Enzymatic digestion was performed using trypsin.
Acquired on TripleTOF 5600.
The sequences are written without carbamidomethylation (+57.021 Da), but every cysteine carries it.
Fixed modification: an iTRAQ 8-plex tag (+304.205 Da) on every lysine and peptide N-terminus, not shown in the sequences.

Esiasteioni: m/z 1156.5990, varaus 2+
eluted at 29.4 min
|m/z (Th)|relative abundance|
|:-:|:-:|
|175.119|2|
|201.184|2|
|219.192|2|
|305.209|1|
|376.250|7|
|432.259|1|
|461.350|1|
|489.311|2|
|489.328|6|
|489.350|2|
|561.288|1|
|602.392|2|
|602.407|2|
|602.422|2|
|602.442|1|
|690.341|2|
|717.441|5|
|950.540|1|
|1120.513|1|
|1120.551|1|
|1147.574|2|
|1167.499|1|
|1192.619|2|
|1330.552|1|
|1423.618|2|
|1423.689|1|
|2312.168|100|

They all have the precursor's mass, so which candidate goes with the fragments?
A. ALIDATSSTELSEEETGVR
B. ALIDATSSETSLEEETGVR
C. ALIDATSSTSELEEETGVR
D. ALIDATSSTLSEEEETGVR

B (ALIDATSSETSLEEETGVR). b and y ions that find a matching peak: 8 for A, 10 for B, 8 for C and 8 for D.

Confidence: 99%
Labelled peaks: y1 +R (175.119) | y4 +TGV (432.259) | y5 +E (561.288) | y6 +E (690.341) | y10 (1120.551) | b1 +A (376.250) | b2 +L (489.328) | b3 +I (602.422) | b4 +D (717.441) | b9 (1192.619) | p-H2O++ (1147.574) | p (2312.168)